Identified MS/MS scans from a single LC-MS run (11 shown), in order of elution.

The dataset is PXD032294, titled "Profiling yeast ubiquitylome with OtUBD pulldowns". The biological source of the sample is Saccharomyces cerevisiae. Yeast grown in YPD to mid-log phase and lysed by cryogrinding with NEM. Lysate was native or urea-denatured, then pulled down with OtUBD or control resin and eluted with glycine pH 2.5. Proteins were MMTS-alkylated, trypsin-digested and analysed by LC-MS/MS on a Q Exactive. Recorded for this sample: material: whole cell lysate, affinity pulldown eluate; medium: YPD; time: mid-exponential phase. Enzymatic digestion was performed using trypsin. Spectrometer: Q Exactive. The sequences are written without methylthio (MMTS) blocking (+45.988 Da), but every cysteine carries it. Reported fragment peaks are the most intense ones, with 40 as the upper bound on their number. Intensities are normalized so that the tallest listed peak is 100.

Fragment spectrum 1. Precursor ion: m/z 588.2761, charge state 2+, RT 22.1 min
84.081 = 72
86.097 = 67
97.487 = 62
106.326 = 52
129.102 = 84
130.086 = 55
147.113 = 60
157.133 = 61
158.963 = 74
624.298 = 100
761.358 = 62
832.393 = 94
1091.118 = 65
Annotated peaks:
624.298 → y6
832.393 → y8
129.102 → y1-18
84.081 → K-17 immonium
761.358 → y7
147.113 → y1
130.086 → y1-17
Ranking:
1) GTNAAHEAGGYK 90%
Backbone bonds with an ion: 4 of 11; Order not shown by the fragments: G1-A4, E7-Y11

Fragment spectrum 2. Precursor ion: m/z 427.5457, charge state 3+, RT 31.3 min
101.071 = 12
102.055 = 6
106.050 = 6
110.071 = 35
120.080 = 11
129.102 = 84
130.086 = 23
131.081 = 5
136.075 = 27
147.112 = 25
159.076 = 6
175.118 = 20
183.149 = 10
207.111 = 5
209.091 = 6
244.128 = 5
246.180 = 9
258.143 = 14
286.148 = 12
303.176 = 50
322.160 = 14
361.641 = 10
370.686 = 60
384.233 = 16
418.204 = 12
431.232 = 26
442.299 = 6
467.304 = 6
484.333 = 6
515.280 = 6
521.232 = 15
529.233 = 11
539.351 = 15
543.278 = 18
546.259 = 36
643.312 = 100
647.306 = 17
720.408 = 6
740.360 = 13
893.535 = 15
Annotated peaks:
303.176 → y2
546.259 → y4
136.075 → Y immonium
175.118 → y1
647.306 → y5
521.232 → b4
101.071 → Q immonium
418.204 → y3
286.148 → y2-17
529.233 → y4-17
Ranking:
1) YKNDITQDQR 99%
Backbone bonds with an ion: 6 of 9; Order not shown by the fragments: Y1-D4

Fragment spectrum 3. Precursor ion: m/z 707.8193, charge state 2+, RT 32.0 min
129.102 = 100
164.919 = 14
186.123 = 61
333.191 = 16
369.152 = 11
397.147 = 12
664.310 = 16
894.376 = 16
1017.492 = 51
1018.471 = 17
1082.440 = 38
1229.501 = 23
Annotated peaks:
129.102 → y1-18
186.123 → b2
1082.440 → y10
1229.501 → y11
333.191 → b3
664.310 → y6
894.376 → y8
Ranking:
1) GKFSTDDEEATSK 90%
Backbone bonds with an ion: 4 of 12; Order not shown by the fragments: G1-K2, S4-T5, E8-K13

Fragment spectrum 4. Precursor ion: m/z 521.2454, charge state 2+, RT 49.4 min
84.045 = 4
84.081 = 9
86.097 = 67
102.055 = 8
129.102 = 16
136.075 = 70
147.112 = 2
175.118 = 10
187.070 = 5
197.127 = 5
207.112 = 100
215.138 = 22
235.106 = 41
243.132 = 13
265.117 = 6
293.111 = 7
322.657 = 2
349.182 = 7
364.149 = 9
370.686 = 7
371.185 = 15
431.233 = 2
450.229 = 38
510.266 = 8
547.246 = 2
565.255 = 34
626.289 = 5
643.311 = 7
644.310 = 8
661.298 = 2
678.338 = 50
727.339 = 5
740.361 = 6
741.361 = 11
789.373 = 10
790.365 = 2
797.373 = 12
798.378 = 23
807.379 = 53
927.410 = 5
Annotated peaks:
207.112 → a2
136.075 → Y immonium
86.097 → L/I immonium
807.379 → y7
678.338 → y6
235.106 → b2
450.229 → y4
565.255 → y5
215.138 → internal EL-28
243.132 → internal EL
175.118 → y1
789.373 → y7-18
364.149 → b3
102.055 → E immonium
349.182 → y3
293.111 → internal YE
265.117 → internal YE-28
84.045 → E-18 immonium
547.246 → y5-18
Ranking:
1) AYELDTSSR 99%
Backbone bonds with an ion: 6 of 8; Order not shown by the fragments: A1-Y2

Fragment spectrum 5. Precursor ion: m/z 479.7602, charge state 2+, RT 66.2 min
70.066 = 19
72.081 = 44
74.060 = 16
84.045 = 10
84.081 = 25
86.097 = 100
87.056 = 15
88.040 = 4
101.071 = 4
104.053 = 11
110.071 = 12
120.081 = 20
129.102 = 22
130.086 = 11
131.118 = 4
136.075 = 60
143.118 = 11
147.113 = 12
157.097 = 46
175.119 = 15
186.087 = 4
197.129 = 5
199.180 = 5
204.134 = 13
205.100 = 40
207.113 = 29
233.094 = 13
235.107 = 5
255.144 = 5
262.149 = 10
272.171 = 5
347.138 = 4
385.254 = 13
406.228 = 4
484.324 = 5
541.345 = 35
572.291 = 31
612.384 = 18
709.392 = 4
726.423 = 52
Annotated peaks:
86.097 → L/I immonium
726.423 → y7
157.097 → internal GV
72.081 → V immonium
205.100 → a2
541.345 → y5
129.102 → internal GV-28
70.066 → P immonium
612.384 → y6
74.060 → a1
175.119 → y1
87.056 → N immonium
233.094 → b2
385.254 → y3
104.053 → M immonium
255.144 → y2-17
272.171 → y2
484.324 → y4
186.087 → internal NA
347.138 → b3
709.392 → y7-17
Ranking:
1) TMNAGVLPR 99%
Backbone bonds with an ion: 7 of 8; Order not shown by the fragments: T1-M2

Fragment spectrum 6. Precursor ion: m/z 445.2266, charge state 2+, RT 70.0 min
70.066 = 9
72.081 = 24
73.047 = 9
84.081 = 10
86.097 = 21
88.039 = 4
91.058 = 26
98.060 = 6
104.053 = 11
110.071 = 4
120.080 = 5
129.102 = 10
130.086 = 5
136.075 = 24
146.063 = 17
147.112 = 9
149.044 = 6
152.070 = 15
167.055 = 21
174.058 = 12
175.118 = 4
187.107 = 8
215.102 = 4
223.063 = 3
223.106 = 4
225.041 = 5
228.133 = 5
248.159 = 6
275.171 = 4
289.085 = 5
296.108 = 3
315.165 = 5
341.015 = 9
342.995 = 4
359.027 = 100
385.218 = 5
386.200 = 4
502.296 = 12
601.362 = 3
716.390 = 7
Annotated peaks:
72.081 → V immonium
146.063 → a1
502.296 → y4
174.058 → b1
104.053 → M immonium
84.081 → K-17 immonium
129.102 → y1-18
147.112 → y1
716.390 → y6
385.218 → y3-18
289.085 → b2
130.086 → y1-17
275.171 → y2
386.200 → y3-17
88.039 → D immonium
601.362 → y5
Ranking:
1) (ac)-MDVVQQK 99%
Backbone bonds with an ion: 5 of 6; Order not shown by the fragments: V4-Q5

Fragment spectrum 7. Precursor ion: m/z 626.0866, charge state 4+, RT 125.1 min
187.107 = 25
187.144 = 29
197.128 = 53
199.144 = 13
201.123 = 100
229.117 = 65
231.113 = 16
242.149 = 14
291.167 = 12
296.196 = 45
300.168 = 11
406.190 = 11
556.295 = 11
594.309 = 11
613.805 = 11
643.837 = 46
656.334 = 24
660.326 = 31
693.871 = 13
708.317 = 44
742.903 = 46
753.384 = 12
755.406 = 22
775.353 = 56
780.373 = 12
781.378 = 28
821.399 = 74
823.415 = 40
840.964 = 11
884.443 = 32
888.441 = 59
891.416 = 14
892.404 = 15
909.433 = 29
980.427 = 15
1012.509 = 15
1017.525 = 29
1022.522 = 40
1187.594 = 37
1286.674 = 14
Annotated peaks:
821.399 → b7
888.441 → y7
775.353 → y6
742.903 → y13(2+)
643.837 → y11(2+)
296.196 → internal PVV
708.317 → b6
1187.594 → y10
660.326 → y5
1017.525 → b9
1286.674 → y11
840.964 → y15(2+)
594.309 → y10(2+)
Ranking:
1) VKDSDYIPVVVVGNKLDLENER 90%
Backbone bonds with an ion: 8 of 21; Order not shown by the fragments: V1-Y6, P8-V9, G13-K15, L18-R22

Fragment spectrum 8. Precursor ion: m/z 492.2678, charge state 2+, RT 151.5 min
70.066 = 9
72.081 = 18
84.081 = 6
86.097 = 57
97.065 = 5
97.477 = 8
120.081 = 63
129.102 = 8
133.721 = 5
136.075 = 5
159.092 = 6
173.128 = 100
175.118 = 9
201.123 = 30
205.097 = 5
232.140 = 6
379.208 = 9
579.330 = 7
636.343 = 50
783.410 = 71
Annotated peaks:
173.128 → a2
783.410 → y7
120.081 → F immonium
86.097 → L/I immonium
636.343 → y6
201.123 → b2
379.208 → y3
175.118 → y1
579.330 → y5
232.140 → y2
205.097 → internal FG
Ranking:
1) SLFGSLFGR 99%
Backbone bonds with an ion: 6 of 8; Order not shown by the fragments: S1-L2, S5-L6

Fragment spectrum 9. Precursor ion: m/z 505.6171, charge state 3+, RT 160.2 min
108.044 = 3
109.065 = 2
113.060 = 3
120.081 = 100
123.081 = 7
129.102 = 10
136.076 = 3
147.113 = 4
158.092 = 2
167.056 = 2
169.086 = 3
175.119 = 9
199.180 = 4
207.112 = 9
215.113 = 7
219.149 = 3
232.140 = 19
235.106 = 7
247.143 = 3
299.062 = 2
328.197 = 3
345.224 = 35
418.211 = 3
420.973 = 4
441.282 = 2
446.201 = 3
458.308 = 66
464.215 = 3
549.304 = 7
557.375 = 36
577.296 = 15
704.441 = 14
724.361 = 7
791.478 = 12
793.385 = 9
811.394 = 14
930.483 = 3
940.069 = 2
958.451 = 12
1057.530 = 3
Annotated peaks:
120.081 → F immonium
458.308 → y4
557.375 → y5
345.224 → y3
232.140 → y2
577.296 → b5
811.394 → b7
704.441 → y6
791.478 → y7
958.451 → b8
175.119 → y1
793.385 → b7-18
207.112 → internal FS-28
724.361 → b6
549.304 → a5
215.113 → y2-17
235.106 → internal FS
464.215 → b4
328.197 → y3-17
446.201 → b4-18
1057.530 → b9
247.143 → internal FV
136.076 → Y immonium
219.149 → internal FV-28
441.282 → y4-17
158.092 → y1-17
Ranking:
1) KYGDIFSFVLLGR 99%
Backbone bonds with an ion: 9 of 12; Order not shown by the fragments: K1-D4

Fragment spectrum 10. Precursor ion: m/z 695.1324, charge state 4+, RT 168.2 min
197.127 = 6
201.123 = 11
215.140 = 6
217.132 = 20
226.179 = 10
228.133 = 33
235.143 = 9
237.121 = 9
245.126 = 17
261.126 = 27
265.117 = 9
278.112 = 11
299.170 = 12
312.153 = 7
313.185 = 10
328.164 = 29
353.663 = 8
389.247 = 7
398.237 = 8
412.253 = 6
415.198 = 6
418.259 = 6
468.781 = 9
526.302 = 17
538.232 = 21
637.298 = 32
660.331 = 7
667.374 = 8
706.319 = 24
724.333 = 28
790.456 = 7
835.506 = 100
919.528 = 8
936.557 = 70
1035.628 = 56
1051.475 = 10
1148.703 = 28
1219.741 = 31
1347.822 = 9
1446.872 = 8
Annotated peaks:
835.506 → y7
936.557 → y8
1035.628 → y9
228.133 → internal VQ
637.298 → b5
1219.741 → y11
724.333 → b6
1148.703 → y10
261.126 → b2
706.319 → b6-18
538.232 → b4
217.132 → internal PF-28
526.302 → y4
245.126 → internal PF
299.170 → internal VQA
278.112 → internal YN
201.123 → internal VT
313.185 → y5(2+)
1051.475 → b9-18
265.117 → internal TY
1347.822 → y12
237.121 → internal TY-28
468.781 → y8(2+)
919.528 → y8-17
398.237 → internal VVQA
1446.872 → y13
389.247 → y3
660.331 → b6-64
418.259 → y7(2+)
412.253 → internal VQAL
197.127 → b2-64
Ranking:
1) LM(ox)YNVSPFTYVVQALVTPLVHNKK 99%
Backbone bonds with an ion: 14 of 23; Order not shown by the fragments: L1-M2, Y3-N4, P7-V11, P18-L19, N22-K24

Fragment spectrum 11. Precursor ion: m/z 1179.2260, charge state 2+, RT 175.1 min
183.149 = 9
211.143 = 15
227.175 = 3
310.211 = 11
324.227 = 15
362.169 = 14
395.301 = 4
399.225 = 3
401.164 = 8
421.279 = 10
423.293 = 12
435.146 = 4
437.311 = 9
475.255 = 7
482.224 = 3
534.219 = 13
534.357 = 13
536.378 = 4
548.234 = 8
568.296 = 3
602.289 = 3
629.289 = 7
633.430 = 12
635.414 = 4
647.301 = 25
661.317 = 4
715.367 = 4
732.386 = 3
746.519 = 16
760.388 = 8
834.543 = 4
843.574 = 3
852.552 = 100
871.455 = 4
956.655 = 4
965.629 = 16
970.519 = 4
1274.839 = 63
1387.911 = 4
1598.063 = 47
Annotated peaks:
852.552 → y8
1274.839 → y12
1598.063 → y15
965.629 → y9
211.143 → internal PL
324.227 → internal PLL
362.169 → internal DFV
633.430 → internal PLLPIV
423.293 → internal VPLL
310.211 → internal VPL
421.279 → internal PLLP
437.311 → internal LLPI
183.149 → internal PL-28
401.164 → internal LGDD
760.388 → b7
661.317 → b6
1387.911 → y13
970.519 → b9
834.543 → y8-18
435.146 → internal GDDF
635.414 → internal PPLLIT
732.386 → a7
227.175 → b2
399.225 → b4
Ranking:
1) ILGDDFVPLLPIVIPPLLITAK 90%
Backbone bonds with an ion: 8 of 21; Order not shown by the fragments: G3-D4, D5-F6, P8-L9, P11-V13, P15-K22